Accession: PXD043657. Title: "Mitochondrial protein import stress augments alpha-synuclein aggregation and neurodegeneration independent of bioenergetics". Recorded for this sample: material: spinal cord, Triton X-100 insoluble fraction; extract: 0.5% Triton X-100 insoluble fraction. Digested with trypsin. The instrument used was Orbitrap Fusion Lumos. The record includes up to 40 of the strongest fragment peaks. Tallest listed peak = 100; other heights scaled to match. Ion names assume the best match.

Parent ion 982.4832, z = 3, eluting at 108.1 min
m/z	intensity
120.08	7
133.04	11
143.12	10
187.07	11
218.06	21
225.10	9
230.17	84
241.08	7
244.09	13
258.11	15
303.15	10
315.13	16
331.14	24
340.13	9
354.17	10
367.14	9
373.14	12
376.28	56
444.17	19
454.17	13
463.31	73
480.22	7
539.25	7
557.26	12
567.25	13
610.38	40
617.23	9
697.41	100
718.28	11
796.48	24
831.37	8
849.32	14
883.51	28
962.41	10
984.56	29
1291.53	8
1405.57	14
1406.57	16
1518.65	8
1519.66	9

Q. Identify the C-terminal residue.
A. Lysine, symbol K.

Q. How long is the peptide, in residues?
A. Residue count: 24.

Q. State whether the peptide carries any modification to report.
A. The answer is yes: carbamidomethylation on C15 and a TMT 6/10/11-plex tag on K24.

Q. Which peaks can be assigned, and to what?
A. 697.41 -> y4; 230.17 -> cleaved tag; 463.31 -> y2; 376.28 -> y1; 610.38 -> y3; 984.56 -> y7; 883.51 -> y6; 796.48 -> y5; 331.14 -> int. IC(+57.02)G; 218.06 -> int. C(+57.02)G; 444.17 -> b4; 315.13 -> b3; 1406.57 -> b12 iso1; 258.11 -> int. QE; 1405.57 -> b12; 454.17 -> int. SHDN; 244.09 -> int. DQ; 373.14 -> int. DQE; 557.26 -> b5; 133.04 -> Imm-C(cam); 187.07 -> b2; 1519.66 -> b13 iso1; 225.10 -> int. SH; 367.14 -> int. HDN; 340.13 -> int. SHD; 1518.65 -> b13; 1291.53 -> b11; 480.22 -> int. HDNI; 120.08 -> Imm-F

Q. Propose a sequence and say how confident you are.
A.
- ADQELMTYSHDNIIC(+57.02)GITSVSFSK(+229.16) - very strong, 99%

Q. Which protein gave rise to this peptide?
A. Guanine nucleotide-binding protein G(I)/G(S)/G(T) subunit beta-1 (Gnb1, P62874), residues 257 to 280.

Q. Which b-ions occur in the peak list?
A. b2, b3, b4, b5, b11, b12 and b13.

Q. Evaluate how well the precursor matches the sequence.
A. Expected m/z 982.4789; deviation +4.3 ppm.

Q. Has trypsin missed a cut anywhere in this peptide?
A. No missed cleavages.